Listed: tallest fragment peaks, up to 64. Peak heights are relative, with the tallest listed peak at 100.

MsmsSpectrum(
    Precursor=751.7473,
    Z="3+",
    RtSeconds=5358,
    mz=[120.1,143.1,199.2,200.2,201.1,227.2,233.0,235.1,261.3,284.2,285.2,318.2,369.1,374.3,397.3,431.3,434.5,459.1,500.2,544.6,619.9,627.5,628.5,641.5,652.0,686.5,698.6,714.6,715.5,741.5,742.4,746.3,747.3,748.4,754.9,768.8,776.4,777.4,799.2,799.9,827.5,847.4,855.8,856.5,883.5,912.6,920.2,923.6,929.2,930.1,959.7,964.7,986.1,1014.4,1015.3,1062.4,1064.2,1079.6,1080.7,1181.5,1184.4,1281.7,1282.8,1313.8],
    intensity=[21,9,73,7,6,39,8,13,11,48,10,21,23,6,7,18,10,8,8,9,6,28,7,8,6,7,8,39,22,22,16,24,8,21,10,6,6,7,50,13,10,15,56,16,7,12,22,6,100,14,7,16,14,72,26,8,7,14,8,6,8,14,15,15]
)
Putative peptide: ILGLFLDSITTDHISPAGNIR - 99%
Chemical formula: C101H165N27O31 | Precursor mass error: +1.6 ppm | Intensity explained: 60% | Bond coverage: 12 of 20 | Measured neutral mass: 2252.220 Da | Residues the ladder does not order: S8-I9, P16-R21
Identified fragments: Imm-F (120.1) | a2 (199.2) | b2 (227.2) | b3 (284.2) | b4 (397.3) | b5 (544.6) | y17+++ (619.9) | y6 (627.5) | y6 iso1 (628.5) | y12++ (641.5) | y7 (714.6) | y7 iso1 (715.5) | y14++ (741.5) | y15++ (799.2) | y8 (827.5) | y16++ (855.8) | y17-H2O++ (920.2) | y17++ (929.2) | y9 (964.7) | y19++ (1014.4) | y10 (1079.6) | y10 iso1 (1080.7) | y12 (1281.7)

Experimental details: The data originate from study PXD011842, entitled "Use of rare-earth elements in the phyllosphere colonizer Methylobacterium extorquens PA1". The biological source of the sample is Methylorubrum extorquens PA1. Sample details: strain: PA1; material: bacterial cells; setting: in planta (Arabidopsis thaliana phyllosphere). The sample was digested using trypsin. Data were collected with HCD fragmentation on Orbitrap Fusion. The fragment scans are low resolution (about ±0.5 m/z).